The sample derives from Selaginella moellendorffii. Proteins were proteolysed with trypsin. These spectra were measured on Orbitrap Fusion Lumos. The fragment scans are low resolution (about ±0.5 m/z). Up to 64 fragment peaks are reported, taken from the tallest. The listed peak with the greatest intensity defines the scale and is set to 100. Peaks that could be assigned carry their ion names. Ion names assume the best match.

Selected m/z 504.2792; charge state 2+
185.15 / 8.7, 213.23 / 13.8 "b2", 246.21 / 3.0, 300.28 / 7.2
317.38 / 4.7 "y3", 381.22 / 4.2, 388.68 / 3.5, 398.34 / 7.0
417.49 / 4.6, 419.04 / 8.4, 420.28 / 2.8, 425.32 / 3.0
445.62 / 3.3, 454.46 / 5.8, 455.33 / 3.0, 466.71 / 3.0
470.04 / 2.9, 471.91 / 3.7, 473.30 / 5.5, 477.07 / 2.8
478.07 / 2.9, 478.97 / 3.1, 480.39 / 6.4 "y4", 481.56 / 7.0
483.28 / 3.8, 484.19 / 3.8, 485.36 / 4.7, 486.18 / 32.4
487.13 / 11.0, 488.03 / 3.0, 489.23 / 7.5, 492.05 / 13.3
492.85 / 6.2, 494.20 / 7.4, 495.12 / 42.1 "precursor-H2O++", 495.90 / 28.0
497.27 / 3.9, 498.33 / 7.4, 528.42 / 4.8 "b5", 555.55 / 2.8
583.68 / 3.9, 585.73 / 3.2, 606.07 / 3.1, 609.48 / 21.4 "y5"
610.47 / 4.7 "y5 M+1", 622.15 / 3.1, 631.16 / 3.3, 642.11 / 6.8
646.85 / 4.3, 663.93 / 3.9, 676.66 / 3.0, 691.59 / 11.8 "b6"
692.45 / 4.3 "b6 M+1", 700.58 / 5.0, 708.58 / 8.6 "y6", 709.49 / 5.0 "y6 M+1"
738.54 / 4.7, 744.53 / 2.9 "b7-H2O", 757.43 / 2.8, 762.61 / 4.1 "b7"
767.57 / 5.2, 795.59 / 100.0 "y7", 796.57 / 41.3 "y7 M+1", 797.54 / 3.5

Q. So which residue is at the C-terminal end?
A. Arginine, written R.

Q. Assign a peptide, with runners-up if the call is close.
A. {"VISVEYAAR": "99%"}

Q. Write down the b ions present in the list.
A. b2, b5, b6 and b7.

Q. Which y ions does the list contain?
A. y3, y4, y5, y6 and y7.